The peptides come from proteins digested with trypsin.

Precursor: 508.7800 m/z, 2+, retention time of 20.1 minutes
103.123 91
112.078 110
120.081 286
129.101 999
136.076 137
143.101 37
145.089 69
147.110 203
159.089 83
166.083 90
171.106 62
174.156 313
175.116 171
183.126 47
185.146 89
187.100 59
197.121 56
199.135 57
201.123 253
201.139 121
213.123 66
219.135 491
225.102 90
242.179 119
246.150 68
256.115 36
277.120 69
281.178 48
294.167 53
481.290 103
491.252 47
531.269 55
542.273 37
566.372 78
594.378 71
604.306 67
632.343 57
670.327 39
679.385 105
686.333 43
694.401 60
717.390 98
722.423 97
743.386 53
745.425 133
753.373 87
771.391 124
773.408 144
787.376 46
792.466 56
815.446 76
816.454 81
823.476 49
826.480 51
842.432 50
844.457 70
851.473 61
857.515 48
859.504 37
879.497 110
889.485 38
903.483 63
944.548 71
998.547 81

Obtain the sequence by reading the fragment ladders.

The neutral mass of the precursor (m/z 508.7800, 2+) is 1015.545 Da.

Here is the y series, read from the C-terminus and starting from water plus a proton (19.018):
y1 147.110: +128.092 = K
y(n) 679.385: +532.275 = an unresolved gap
y(n) 792.466: +113.081 = L/I
y(n) 879.497: +87.031 = S
Last y ion to MH+: 137.06 = H

b-ion series, N-terminus onward, starting at 1.007 (a proton):
b2 225.102: +224.095 = a gap that fits H + S (order open)
b(n) 542.273: +317.171 = an unresolved gap
b(n) 670.327: +128.054 = Q
b(n) 771.391: +101.064 = T
Taking water and the last b ion from MH+ leaves 227.15 = a gap that fits A + R, or K + V (order open)

From b 542.273, y 679.385 and the neutral mass: 204.10 = a gap that fits F + G (order open)
From b 771.391, y 147.110 and the neutral mass: 99.06 = V

Putting the steps together: HSL[gap 204.10]QTVK. This is not a full sequence. L is written for L/I.

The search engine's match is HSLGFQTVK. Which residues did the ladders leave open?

The gap of 204.10 is GF, calculated 204.090.
Calculated mass 1015.545 Da; observed 1015.545 Da.

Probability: 99%
Assignments: 120.081: immonium F, 147.110: y1, 771.391: b7, 879.497: y8, 679.385: y6, 225.102: b2, 753.373: b7-H2O, 792.466: y7, 743.386: a7, 670.327: b6, 542.273: b5